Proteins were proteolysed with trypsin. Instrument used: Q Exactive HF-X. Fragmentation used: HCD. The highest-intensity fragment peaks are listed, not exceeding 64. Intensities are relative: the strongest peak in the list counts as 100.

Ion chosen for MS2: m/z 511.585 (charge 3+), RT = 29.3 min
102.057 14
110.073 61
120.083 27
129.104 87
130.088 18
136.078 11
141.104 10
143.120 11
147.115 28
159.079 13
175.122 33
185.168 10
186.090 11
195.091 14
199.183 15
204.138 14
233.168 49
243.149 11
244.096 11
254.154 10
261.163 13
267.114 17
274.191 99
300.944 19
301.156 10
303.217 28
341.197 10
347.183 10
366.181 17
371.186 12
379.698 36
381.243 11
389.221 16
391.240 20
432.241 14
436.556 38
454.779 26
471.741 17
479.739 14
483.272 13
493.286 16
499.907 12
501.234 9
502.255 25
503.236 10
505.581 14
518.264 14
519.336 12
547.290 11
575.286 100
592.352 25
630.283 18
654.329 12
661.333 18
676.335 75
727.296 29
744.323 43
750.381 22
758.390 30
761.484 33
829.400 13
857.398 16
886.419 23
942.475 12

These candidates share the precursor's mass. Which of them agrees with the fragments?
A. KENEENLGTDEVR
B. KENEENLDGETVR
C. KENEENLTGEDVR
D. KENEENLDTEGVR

C fits best.

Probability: 0.99
Peak assignments:
y5+ 575.29
y2+ 274.19
y6+ 676.34
b6+ 744.32
y1+ 175.12
b6-NH3+ 727.30
b5+ 630.28
y3+ 389.22
b7+ 857.40
immonium E 102.06
y4+ 518.26
b8++ 479.74
precursor-H2O+++ 505.58
b4+ 501.23